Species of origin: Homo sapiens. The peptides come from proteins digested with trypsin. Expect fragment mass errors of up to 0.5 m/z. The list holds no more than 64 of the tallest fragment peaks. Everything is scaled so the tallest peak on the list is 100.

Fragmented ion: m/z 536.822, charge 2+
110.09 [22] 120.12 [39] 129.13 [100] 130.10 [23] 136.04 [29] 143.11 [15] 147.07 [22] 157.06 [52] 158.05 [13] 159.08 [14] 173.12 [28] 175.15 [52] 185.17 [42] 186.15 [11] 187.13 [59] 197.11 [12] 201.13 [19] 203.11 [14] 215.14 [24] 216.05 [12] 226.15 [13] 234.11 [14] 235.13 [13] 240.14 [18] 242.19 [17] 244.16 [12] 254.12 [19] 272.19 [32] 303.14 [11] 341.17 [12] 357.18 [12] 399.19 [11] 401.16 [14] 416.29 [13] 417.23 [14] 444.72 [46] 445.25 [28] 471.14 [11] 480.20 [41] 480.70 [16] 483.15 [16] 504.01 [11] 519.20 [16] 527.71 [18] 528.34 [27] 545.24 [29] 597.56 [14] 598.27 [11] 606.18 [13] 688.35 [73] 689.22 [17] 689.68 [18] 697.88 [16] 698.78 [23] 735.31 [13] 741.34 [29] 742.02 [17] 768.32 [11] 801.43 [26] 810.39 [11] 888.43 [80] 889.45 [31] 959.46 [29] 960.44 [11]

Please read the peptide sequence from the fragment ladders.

Precursor m/z 536.822, charge 2+, neutral mass 1071.629 Da.

y ions, from the C-terminus, starting at water plus a proton (19.018):
y1 175.15: +156.13 = R
y2 303.14: +127.99 = K/Q
y3 416.29: +113.15 = L/I
y4 545.24: +128.95 = E
y? 688.35: +143.11 = a gap (residues unknown)
y? 801.43: +113.08 = L/I
y? 888.43: +87.00 = S
y? 959.46: +71.03 = A
How far from the last y ion to MH+? 113.18 = L/I

We read the b series from the N-terminus, starting from a proton (1.007):
b2 185.17: +184.16 = perhaps A + L/I, or P + S (order unknown)
b3 272.19: +87.02 = S

These steps get as far as LASL[143.11 Da]EL(K/Q)R, leaving the gaps open. Any L could be I.

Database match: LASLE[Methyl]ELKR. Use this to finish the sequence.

E[Methyl] accounts for the 143.11 gap (calc. 143.058).
The whole peptide comes to 1071.629 Da, against 1071.629 measured.

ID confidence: 0.85
Annotated peaks: 157.06 (a(2)) | 175.15 (y(1)) | 185.17 (b(2)) | 244.16 (a(3)) | 254.12 (b(3)-H2O) | 272.19 (b(3)) | 303.14 (y(2)) | 399.19 (y(3)-NH3) | 401.16 (y(6)(2+)) | 416.29 (y(3)) | 444.72 (y(7)(2+)) | 480.20 (y(8)(2+)) | 527.71 (prec-H2O(2+)) | 545.24 (y(4)) | 688.35 (y(5)) | 689.22 (y(5)+i) | 801.43 (y(6)) | 888.43 (y(7)) | 889.45 (y(7)+i) | 959.46 (y(8)) | 960.44 (y(8)+i)